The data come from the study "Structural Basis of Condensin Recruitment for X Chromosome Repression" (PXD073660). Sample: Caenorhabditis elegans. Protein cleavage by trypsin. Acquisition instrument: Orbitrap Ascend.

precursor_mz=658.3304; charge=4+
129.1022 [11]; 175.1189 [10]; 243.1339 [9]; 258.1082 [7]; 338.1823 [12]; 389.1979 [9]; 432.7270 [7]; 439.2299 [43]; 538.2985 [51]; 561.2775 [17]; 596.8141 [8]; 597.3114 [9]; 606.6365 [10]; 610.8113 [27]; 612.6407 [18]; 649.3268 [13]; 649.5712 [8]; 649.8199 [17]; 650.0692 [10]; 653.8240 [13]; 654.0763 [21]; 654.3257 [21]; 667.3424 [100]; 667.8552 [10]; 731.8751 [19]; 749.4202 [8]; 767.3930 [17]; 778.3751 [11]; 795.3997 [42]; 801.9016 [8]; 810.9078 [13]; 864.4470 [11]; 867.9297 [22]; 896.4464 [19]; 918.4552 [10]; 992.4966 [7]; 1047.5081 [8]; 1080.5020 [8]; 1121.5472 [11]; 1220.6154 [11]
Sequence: SKKYELDQEVIEASNTQEVTYR [confident]
Chemical formula: C113H180N30O42
Calculated mass: 2629.2871 Da
Precursor error: +2.0 ppm
Intensity explained: 87%
Cleavages seen: 15 of 21
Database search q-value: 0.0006
Precursor neutral mass: 2629.292 Da
Order taken from the database: S1-L6, I11-E12
Fragment ions: 667.3424 y5 | 538.2985 y4 | 439.2299 y3 | 795.3997 y6 | 610.8113 b10^2+ | 867.9297 b15^2+ | 654.0763 parent-NH3^4+ | 654.3257 parent-NH3^4+ iso1 | 731.8751 b12^2+ | 896.4464 y7 | 612.6407 b16^3+ | 561.2775 b9^2+ | 767.3930 b13^2+ | 810.9078 b14^2+ | 653.8240 parent-H2O^4+ | 649.3268 y5-H2O | 338.1823 y2 | 778.3751 y6-NH3 | 864.4470 b7 | 1121.5472 b9 | 1220.6154 b10 | 175.1189 y1 | 918.4552 b16^2+ | 243.1339 internal EL | 389.1979 y6-H2O^2+ | 749.4202 b6 | 801.9016 b14-H2O^2+ | 1080.5020 y9-NH3 | 992.4966 b8 | 432.7270 b7^2+ | 258.1082 internal QE